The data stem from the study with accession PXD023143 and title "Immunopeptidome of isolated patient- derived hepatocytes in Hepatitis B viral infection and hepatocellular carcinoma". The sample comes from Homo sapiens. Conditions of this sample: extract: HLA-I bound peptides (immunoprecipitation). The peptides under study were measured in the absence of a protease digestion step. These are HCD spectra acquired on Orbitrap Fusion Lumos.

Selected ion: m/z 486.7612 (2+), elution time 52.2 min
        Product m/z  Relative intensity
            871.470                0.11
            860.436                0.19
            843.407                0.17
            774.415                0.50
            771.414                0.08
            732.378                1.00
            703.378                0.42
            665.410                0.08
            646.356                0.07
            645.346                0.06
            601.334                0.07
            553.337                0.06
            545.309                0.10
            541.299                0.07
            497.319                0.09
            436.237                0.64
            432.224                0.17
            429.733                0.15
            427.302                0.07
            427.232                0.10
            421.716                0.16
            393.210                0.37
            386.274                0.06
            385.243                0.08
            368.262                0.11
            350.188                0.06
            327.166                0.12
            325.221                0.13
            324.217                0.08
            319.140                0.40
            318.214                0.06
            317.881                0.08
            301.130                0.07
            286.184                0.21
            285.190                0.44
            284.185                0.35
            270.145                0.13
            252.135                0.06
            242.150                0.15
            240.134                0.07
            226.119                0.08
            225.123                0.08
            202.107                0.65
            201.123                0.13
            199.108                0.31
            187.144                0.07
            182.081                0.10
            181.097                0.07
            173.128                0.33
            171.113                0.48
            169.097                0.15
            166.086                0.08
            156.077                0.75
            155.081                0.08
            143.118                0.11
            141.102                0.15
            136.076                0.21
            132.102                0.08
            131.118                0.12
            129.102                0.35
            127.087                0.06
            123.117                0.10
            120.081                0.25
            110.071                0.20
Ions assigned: y1 +H at 156.077; y2 +Y at 319.140; y3 +L at 432.224; y4 +I at 545.309; y5 +T at 646.356; y6 +G at 703.378; y7 +A at 774.415; y8 +P at 871.470; y8²⁺ at 436.237; b2 +TP at 199.108; b3 +A at 270.145; b4 +G at 327.166; b6 +TI at 541.299; y2-H2O at 301.130; y8-H2O²⁺ at 427.232; b2-H2O at 181.097; b3-H2O at 252.135; a2 at 171.113; a3 at 242.150; PA-CO internal at 141.102; PA internal at 169.097; PAG internal at 226.119; GTIL internal at 385.243; PAGTIL internal at 553.337; immonium H at 110.071; immonium Y at 136.076
Leading candidate: TPAGTILYH [99%]
Mods: none | Precursor mass error: +0.2 ppm | Cleavages seen: 8 of 8 | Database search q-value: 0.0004 | Organism: Homo sapiens | Residues the ladder does not order: none